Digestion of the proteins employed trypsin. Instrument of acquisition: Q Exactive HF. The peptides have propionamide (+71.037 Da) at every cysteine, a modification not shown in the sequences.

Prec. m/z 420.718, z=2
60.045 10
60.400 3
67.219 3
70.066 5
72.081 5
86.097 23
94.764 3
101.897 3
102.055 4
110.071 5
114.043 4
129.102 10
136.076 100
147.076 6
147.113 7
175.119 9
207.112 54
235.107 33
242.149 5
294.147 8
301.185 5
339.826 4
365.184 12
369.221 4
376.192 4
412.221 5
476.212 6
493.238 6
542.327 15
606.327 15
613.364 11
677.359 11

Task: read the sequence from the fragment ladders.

The precursor appears at m/z 420.718 with charge 2+; its neutral mass is 839.421 Da.

y ladder (C-terminus first), start = water + proton (19.018):
y1 147.113: +128.095 = K
y2 294.147: +147.034 = M(+15.99)
y3 365.184: +71.037 = A
y4 493.238: +128.054 = Q
y5 606.327: +113.089 = L/I
y6 677.359: +71.032 = A
Mass difference, last y ion to MH+: 163.07 = Y

Matched to YALQAM[+15.9949]K, 839.421 Da calc. The mass differences alone cannot distinguish L from I.

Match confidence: high, 99%
Interpreted peaks: immonium Y at 136.076, a2+ at 207.112, b2+ at 235.107, immonium L/I at 86.097, y5+ at 606.327, y5-CH4SO+ at 542.327, y3+ at 365.184, y6-CH4SO+ at 613.364, y6+ at 677.359, y1-H2O+ at 129.102, y2+ at 294.147, y1+ at 147.113, y4-NH3+ at 476.212, y4+ at 493.238, int LQ at 242.149, y3-CH4SO+ at 301.185